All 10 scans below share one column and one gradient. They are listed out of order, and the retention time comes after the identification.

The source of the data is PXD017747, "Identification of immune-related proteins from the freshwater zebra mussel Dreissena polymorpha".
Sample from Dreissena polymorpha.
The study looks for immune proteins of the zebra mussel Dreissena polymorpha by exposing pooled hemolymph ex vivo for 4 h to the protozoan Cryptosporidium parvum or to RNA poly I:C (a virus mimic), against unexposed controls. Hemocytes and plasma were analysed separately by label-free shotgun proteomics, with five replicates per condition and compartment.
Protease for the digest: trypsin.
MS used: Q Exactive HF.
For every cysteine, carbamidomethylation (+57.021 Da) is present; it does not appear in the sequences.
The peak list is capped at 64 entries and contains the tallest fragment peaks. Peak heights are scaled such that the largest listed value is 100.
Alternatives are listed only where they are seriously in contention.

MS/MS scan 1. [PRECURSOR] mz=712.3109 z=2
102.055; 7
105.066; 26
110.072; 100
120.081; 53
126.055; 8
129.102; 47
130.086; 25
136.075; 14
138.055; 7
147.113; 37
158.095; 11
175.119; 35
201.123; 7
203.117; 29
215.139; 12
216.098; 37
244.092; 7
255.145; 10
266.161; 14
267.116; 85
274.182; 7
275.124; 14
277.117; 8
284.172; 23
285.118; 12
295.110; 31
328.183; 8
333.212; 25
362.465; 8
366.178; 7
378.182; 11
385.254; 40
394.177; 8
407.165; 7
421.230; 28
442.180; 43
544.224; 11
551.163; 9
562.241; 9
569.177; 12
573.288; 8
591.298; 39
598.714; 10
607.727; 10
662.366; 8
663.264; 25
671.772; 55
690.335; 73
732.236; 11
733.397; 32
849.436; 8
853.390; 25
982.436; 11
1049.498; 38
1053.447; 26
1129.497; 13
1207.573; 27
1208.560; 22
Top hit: M(+15.99)FFEYPGDHHK
Estimated confidence: confident
Peak assignments: 147.113 y1, 284.172 y2, 421.230 y3, 690.335 y6, 853.390 y7, 982.436 y8, 1129.497 y9, 295.110 b2, 442.180 b3, 129.102 y1-18, 130.086 y1-17, 266.161 y2-18, 378.182 b3-64, 267.116 a2, 275.124 internal HH, 277.117 internal FE, 407.165 internal PGDH, 544.224 internal PGDHH, 102.055 imm. E, 110.072 imm. H, 120.081 imm. F, 136.075 imm. Y
Recorded at 38.6 min

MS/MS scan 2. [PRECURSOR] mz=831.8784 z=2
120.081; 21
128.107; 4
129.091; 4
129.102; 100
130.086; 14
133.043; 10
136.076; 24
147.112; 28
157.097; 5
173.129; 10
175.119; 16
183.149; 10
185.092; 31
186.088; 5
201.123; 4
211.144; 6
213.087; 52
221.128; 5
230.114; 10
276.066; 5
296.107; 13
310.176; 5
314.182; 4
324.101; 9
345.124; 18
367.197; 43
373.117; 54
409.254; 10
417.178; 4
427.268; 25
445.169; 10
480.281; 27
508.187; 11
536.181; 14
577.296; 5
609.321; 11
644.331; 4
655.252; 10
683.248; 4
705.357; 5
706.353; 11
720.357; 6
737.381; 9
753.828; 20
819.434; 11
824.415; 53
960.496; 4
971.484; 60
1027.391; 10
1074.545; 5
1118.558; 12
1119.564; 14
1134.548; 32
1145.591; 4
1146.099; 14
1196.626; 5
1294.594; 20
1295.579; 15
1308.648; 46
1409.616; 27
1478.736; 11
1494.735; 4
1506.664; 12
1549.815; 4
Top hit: GVPDCYFSQEIGYK
Estimated confidence: confident
Peak assignments: 147.112 y1, 310.176 y2, 367.197 y3, 480.281 y4, 609.321 y5, 737.381 y6, 824.415 y7, 971.484 y8, 1134.548 y9, 1294.594 y10, 1409.616 y11, 1506.664 y12, 753.828 y12^2+, 157.097 b2, 130.086 y1-17, 720.357 y6-17, 129.102 a2, 185.092 internal PD-28, 213.087 internal PD, 276.066 internal DC, 296.107 internal CY-28, 324.101 internal CY, 373.117 internal PDC, 536.181 internal PDCY, 683.248 internal PDCYF, 120.081 imm. F, 133.043 imm. C(cam), 136.076 imm. Y
Recorded at 66.9 min

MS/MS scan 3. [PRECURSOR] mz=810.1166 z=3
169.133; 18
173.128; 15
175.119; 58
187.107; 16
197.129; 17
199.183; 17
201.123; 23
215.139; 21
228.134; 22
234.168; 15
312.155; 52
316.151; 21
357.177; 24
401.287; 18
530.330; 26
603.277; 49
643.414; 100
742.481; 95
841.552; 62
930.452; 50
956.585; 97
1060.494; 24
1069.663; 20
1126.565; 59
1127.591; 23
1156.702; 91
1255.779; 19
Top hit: LNEIM(+15.99)EKGELVSLDVVLELIR
Estimated confidence: confident
Peak assignments: 175.119 y1, 401.287 y3, 530.330 y4, 643.414 y5, 742.481 y6, 841.552 y7, 956.585 y8, 1069.663 y9, 1156.702 y10, 228.134 b2, 357.177 b3, 1060.494 b9, 173.128 internal SL-28, 187.107 internal VS, 201.123 internal SL, 316.151 internal SLD
Recorded at 89.7 min

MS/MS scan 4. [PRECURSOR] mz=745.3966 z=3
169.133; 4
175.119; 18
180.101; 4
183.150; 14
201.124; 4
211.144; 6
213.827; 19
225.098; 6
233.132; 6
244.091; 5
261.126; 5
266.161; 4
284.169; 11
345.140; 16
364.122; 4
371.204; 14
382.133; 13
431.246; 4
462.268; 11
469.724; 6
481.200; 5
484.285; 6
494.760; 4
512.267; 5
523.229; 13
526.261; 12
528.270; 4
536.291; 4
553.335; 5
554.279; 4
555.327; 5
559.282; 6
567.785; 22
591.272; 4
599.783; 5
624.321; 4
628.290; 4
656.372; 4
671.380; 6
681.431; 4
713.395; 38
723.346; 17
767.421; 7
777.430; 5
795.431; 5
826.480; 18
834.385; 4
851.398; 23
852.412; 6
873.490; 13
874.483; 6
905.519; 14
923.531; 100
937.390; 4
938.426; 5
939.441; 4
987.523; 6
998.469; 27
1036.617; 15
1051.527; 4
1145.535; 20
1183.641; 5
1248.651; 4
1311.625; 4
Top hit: KKGDFNTM(+15.99)LM(+15.99)LPLGTALSHK
Estimated confidence: confident
Peak assignments: 284.169 y2, 371.204 y3, 484.285 y4, 555.327 y5, 656.372 y6, 713.395 y7, 826.480 y8, 923.531 y9, 462.268 y9^2+, 1036.617 y10, 1183.641 y11, 938.426 b8, 469.724 b8^2+, 1051.527 b9, 526.261 b9^2+, 599.783 b10^2+, 1311.625 b11, 266.161 y2-18, 905.519 y9-18, 559.282 b5-17, 987.523 b9-64, 591.272 b10-17^2+, 183.150 internal LP-28, 201.124 internal LS, 211.144 internal LP, 225.098 internal SH, 233.132 internal M(+15.99)L-28, 261.126 internal M(+15.99)L, 553.335 internal PLGTAL
Recorded at 56.8 min

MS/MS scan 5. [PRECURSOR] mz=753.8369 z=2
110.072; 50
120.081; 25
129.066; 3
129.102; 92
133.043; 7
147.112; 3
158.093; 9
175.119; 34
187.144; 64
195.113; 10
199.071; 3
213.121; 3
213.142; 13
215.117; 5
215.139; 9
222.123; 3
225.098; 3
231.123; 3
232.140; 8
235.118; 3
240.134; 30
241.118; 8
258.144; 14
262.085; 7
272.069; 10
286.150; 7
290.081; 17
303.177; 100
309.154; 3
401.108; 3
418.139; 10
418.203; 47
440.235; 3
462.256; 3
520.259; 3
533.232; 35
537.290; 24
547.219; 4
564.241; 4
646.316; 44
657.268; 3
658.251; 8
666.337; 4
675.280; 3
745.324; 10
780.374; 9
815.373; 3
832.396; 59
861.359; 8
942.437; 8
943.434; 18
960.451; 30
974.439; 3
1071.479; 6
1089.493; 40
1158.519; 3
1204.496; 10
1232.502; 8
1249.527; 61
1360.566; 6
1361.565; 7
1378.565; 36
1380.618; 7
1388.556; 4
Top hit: KECEQWLDDAGR
Estimated confidence: confident
Peak assignments: 175.119 y1, 232.140 y2, 303.177 y3, 418.203 y4, 533.232 y5, 646.316 y6, 832.396 y7, 960.451 y8, 1089.493 y9, 1249.527 y10, 1378.565 y11, 258.144 b2, 547.219 b4, 675.280 b5, 861.359 b6, 974.439 b7, 1204.496 b9, 158.093 y1-17, 215.117 y2-17, 286.150 y3-17, 815.373 y7-17, 942.437 y8-18, 943.434 y8-17, 1071.479 y9-18, 1232.502 y10-17, 1360.566 y11-18, 240.134 b2-18, 241.118 b2-17, 657.268 b5-18, 658.251 b5-17, 745.324 prec-17^2+, 129.066 internal AG, 262.085 internal EC-28, 272.069 internal EC-18, 290.081 internal EC, 418.139 internal CEQ, 133.043 imm. C(cam), 1361.565 y11-18 isotope
Recorded at 38.6 min

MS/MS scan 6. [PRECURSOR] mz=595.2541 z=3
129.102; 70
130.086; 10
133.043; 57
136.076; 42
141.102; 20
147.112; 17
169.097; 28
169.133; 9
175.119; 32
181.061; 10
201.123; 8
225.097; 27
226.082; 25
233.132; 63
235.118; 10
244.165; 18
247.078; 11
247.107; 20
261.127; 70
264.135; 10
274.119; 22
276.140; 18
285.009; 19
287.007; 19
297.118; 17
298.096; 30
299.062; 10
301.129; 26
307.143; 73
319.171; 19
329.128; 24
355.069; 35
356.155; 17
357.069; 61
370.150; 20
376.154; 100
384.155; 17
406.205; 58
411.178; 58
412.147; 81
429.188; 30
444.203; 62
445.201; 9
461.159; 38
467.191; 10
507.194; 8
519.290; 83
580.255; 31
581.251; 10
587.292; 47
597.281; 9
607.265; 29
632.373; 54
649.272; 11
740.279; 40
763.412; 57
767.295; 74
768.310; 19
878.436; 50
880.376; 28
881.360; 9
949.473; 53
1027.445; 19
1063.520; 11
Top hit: QYHPACFLCYHCK
Estimated confidence: confident
Peak assignments: 147.112 y1, 307.143 y2, 444.203 y3, 607.265 y4, 767.295 y5, 384.155 y5^2+, 880.376 y6, 1027.445 y7, 429.188 b3, 597.281 b5, 129.102 y1-18, 130.086 y1-17, 274.119 b2-18, 411.178 b3-18, 580.255 b5-17, 740.279 b6-17, 370.150 b6-18^2+, 264.135 a2, 329.128 internal PAC, 461.159 internal CYH, 133.043 imm. C(cam), 136.076 imm. Y
Recorded at 40.8 min

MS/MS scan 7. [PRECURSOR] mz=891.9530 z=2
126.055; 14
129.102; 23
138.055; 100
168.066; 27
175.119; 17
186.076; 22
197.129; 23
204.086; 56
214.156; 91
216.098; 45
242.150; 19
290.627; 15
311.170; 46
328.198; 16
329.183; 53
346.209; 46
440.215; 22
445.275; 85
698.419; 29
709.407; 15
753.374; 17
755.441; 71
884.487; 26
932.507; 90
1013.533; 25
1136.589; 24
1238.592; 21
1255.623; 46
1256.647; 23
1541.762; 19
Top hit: QISQANQEEGPGVVQAK
Estimated confidence: confident
Peak assignments: 346.209 y3, 445.275 y4, 698.419 y7, 755.441 y8, 884.487 y9, 1013.533 y10, 1255.623 y12, 1541.762 y15, 242.150 b2, 329.183 b3, 129.102 y1-18, 328.198 y3-18, 1238.592 y12-17, 311.170 b3-18, 440.215 b4-17, 214.156 a2, 216.098 internal SQ
Recorded at 33.6 min

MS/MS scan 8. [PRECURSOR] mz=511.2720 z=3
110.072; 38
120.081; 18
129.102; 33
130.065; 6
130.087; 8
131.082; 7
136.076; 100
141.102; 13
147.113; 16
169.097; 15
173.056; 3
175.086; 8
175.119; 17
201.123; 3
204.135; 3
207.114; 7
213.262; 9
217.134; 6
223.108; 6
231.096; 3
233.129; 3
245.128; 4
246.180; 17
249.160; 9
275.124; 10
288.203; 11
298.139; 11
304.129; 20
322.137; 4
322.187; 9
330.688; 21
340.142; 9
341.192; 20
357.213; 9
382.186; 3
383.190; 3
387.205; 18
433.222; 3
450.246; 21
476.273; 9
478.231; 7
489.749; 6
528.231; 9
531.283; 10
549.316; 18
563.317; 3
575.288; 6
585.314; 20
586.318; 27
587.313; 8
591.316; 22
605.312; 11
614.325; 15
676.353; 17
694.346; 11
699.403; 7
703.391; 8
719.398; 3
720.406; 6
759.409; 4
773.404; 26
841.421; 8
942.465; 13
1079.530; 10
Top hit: AYKDLPAPAETEVK
Estimated confidence: confident
Peak assignments: 147.113 y1, 246.180 y2, 476.273 y4, 605.312 y5, 676.353 y6, 773.404 y7, 387.205 y7^2+, 585.314 y11^2+, 478.231 b4, 591.316 b5, 759.409 b7, 129.102 y1-18, 130.087 y1-17, 357.213 y3-18, 587.313 y5-18, 207.114 a2, 563.317 a5, 298.139 internal PAE, 528.231 internal PAETE, 136.076 imm. Y
Recorded at 39.1 min

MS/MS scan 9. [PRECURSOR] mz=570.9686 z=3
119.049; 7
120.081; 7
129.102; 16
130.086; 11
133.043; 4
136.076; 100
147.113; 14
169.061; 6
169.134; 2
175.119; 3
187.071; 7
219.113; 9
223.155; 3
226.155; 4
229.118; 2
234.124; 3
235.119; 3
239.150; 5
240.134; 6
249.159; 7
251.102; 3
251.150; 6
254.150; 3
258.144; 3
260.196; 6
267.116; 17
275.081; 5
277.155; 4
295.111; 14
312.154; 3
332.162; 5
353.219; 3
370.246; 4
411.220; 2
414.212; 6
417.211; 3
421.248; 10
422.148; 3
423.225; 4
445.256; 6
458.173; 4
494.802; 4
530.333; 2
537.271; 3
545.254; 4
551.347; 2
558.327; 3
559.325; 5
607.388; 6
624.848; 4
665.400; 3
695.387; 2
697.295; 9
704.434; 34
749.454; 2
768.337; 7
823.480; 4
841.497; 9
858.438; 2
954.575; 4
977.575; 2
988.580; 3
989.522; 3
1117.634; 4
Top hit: EGLYMYLHPSFLLK
Estimated confidence: confident
Peak assignments: 147.113 y1, 260.196 y2, 607.388 y5, 704.434 y6, 841.497 y7, 421.248 y7^2+, 954.575 y8, 1117.634 y9, 559.325 y9^2+, 624.848 y10^2+, 187.071 b2, 129.102 y1-18, 130.086 y1-17, 823.480 y7-18, 169.061 b2-18, 223.155 internal LH-28, 235.119 internal HP, 249.159 internal LY-28, 251.150 internal LH, 267.116 internal YM-28, 277.155 internal LY, 295.111 internal YM, 332.162 internal PSF, 414.212 internal YLH, 458.173 internal YMY, 545.254 internal MYLH, 558.327 internal PSFLL, 120.081 imm. F, 136.076 imm. Y
Recorded at 79.5 min

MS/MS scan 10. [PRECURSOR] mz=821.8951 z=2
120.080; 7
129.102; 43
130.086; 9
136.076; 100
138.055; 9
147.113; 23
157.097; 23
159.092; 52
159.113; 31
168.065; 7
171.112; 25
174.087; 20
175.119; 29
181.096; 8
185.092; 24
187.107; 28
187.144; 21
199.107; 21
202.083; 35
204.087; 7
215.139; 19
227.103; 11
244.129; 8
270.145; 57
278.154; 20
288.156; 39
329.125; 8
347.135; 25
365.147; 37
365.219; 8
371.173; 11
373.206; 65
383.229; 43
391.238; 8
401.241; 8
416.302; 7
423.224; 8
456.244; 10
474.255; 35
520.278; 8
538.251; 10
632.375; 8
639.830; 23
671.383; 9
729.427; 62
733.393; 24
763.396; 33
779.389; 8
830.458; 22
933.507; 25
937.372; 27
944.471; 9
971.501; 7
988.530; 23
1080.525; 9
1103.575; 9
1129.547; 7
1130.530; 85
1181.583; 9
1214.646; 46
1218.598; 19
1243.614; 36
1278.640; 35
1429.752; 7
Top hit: NSYPTM(+15.99)TVNVELMK
Estimated confidence: confident
Peak assignments: 147.113 y1, 278.154 y2, 391.238 y3, 520.278 y4, 733.393 y6, 933.507 y8, 1080.525 y9, 1181.583 y10, 1278.640 y11, 639.830 y11^2+, 202.083 b2, 365.147 b3, 129.102 y1-18, 130.086 y1-17, 1214.646 y11-64, 347.135 b3-18, 174.087 a2, 456.244 internal NVEL, 136.076 imm. Y
Recorded at 59.8 min